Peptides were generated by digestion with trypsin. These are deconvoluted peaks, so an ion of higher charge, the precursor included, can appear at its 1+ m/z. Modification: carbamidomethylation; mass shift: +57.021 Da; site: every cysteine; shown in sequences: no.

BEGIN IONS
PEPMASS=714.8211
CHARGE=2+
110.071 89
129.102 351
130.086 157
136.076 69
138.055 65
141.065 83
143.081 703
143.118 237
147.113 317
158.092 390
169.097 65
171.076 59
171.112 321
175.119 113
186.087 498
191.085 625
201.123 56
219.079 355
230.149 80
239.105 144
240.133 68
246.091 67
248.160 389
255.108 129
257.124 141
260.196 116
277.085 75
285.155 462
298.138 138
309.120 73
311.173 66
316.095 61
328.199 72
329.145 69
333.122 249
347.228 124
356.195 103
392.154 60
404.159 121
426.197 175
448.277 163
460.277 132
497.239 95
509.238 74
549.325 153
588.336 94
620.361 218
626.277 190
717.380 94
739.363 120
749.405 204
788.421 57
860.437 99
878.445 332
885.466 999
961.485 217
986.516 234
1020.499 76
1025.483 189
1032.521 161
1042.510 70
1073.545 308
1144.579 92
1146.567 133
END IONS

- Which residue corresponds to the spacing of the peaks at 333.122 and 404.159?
  The gap is 71.037, which matches alanine (A), residue mass 71.037.

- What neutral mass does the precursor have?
  A neutral mass of 1427.628 Da follows from (m/z − 1.00728) × 2.

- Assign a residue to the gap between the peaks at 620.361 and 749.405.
  With a residue mass of 129.043, glutamate (E) matches the gap of 129.044.

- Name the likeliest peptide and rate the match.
  SMNAM(+15.99)EEATTVTK, confident

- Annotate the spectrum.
  129.102 = y1-H2O, 130.086 = y1-NH3, 147.113 = y1, 191.085 = a2, 219.079 = b2, 230.149 = y2-H2O, 248.160 = y2, 316.095 = b3-NH3, 333.122 = b3, 347.228 = y3, 404.159 = b4, 448.277 = y4, 549.325 = y5, 620.361 = y6, 749.405 = y7, 860.437 = y8-H2O, 878.445 = y8, 961.485 = y9-CH4SO, 1025.483 = y9, 1032.521 = y10-CH4SO, 1146.567 = y11-CH4SO

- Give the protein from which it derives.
  TBC1 domain family member 15 (LOC118265313, A0A9R0E9U1, Spodoptera frugiperda), residues 252 to 264.

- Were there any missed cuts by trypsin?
  No missed sites.